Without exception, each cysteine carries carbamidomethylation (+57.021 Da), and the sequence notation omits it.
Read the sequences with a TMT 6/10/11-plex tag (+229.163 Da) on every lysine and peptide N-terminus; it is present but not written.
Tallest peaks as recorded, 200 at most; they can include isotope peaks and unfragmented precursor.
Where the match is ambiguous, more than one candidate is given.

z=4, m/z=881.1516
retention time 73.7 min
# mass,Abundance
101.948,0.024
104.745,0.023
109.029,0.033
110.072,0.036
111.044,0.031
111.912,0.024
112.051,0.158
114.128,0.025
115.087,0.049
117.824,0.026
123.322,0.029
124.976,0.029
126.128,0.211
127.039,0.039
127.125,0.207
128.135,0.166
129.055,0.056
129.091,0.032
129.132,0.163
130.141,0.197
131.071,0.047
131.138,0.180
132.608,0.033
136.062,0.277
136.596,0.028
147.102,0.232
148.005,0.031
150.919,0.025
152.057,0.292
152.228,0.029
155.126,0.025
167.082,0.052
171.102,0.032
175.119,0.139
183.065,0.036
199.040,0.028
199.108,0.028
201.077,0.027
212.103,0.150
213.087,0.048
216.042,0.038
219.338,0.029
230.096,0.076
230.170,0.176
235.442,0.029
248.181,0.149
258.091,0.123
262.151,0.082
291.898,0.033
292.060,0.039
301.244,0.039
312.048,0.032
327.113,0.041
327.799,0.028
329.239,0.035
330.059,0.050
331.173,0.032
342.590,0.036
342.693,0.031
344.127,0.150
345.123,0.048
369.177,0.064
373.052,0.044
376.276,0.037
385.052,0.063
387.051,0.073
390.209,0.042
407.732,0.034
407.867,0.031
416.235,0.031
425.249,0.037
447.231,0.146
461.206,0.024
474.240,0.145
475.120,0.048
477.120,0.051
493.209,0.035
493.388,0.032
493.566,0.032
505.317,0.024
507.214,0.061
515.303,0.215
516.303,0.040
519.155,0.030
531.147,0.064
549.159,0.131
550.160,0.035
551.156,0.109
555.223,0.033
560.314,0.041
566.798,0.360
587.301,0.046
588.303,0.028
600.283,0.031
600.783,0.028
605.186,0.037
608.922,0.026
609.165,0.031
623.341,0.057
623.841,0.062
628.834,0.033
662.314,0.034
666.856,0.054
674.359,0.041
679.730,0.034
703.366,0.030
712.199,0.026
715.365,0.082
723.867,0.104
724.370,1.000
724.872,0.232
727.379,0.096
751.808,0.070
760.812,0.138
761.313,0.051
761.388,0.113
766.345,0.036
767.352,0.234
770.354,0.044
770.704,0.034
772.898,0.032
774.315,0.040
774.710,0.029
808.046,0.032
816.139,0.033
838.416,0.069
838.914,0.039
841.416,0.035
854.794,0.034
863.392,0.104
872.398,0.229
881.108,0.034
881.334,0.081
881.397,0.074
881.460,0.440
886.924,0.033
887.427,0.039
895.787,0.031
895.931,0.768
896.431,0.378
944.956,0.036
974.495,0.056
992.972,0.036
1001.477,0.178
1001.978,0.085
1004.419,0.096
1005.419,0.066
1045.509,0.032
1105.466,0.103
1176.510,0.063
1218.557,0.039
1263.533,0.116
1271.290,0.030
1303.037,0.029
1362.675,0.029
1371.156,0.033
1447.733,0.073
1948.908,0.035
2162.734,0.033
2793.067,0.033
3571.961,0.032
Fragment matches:
ion	m/z
reporter	126.128
reporter	127.125
reporter	128.135
reporter	129.132
reporter	130.141
reporter	131.138
y(1)	175.119
int(PN)	212.103
int(DP)	213.087
imm. Y(ph)	216.042
int(PC-28)	230.096
intact tag	230.170
int(PC)	258.091
y(2)	262.151
int(PCS-18)	327.113
int(DPM)	344.127
int(PCS)	345.123
y(3)	390.209
y(4)	447.231
b(2)	474.240
int(PMDPN)	555.223
y(5)	560.314
b(6)^2	566.798
b(7)^2	623.341
b(7)^2 isotope	623.841
b(8)^2	666.856
y(6)	674.359
b(9)-18^2	715.365
b(9)^2	724.370
b(9)^2 isotope	724.872
y(13)-18^2	751.808
y(13)^2	760.812
y(13)^2 isotope	761.313
y(7)	761.388
b(10)^2	772.898
b(11)^2	838.416
b(11)^2 isotope	838.914
b(12)-18^2	886.924
b(12)-18^2 isotope	887.427
b(12)^2	895.931
b(12)^2 isotope	896.431
b(14)-17^2	992.972
b(14)^2	1001.477
b(14)^2 isotope	1001.978
y(8)	1004.419
y(8) isotope	1005.419
y(9)	1105.466
y(10)	1176.510
y(11)	1263.533
b(9)	1447.733
Rank 1: EDGKEDISDPMDPNPCSATY(ph)SNLGQSR
Confidence: 99%
PTMs: phosphorylation on Y20 | Mass error: +6.9 ppm | Matched intensity: 53% | Cleavages seen: 20 of 26 | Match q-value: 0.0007 | Protein's organism: Homo sapiens | Stretches of unproven order: E1-D2, G3-D6, P13-N14, P15-C16

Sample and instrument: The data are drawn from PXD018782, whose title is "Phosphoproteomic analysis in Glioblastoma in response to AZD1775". Origin (species): Homo sapiens. Sample conditions: strain: patient-derived xenograft line GBM22; material: glioblastoma xenograft tumour tissue; health: glioblastoma; method: TMT6plex labelling. Digest: trypsin. MS/MS fragmentation: HCD.